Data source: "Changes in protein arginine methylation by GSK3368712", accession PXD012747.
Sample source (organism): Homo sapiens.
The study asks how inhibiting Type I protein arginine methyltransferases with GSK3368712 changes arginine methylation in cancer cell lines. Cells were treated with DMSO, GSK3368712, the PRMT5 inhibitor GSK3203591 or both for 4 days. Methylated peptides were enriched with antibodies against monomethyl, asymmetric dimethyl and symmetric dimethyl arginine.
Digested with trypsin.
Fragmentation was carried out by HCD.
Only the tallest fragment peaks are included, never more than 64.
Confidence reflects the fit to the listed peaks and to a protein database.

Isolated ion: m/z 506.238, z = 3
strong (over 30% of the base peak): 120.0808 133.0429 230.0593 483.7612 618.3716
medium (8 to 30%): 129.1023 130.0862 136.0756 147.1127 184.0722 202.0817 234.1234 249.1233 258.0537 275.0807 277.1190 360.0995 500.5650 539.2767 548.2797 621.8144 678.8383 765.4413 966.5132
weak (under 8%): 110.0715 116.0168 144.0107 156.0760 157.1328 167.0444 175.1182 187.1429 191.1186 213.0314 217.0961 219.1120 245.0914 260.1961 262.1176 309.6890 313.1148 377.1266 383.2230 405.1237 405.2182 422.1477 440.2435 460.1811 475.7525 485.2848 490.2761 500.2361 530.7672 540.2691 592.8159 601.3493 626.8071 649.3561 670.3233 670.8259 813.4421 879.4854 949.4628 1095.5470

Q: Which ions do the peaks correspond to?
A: 147.1127 is y1 | 618.3716 is y5 | 309.6890 is y5++ | 765.4413 is y6 | 383.2230 is y6++ | 879.4854 is y7 | 440.2435 is y7++ | 966.5132 is y8 | 483.7612 is y8++ | 1095.5470 is y9 | 548.2797 is y9++ | 621.8144 is y10++ | 678.8383 is y11++ | 275.0807 is b2 | 422.1477 is b3 | 129.1023 is y1-H2O | 130.0862 is y1-NH3 | 601.3493 is y5-NH3 | 539.2767 is y9-H2O++ | 670.3233 is y11-NH3++ | 258.0537 is b2-NH3 | 405.1237 is b3-NH3 | 133.0429 is a1 | 500.2361 is precursor-H2O+++ | 500.5650 is precursor-NH3+++ | 184.0722 is int. SN-H2O | 202.0817 is int. SN | 234.1234 is int. NF-CO | 249.1233 is int. FE-CO | 262.1176 is int. NF | 277.1190 is int. FE | 120.0808 is Imm-F | 670.8259 is y11-NH3++ 13C

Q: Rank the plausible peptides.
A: C(cam)NFESNFPR(me)GFK, 99%

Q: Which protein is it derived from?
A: Chromosome alignment-maintaining phosphoprotein 1 (CHAMP1, Q96JM3), residues 770 to 781.

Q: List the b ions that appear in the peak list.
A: b2 and b3.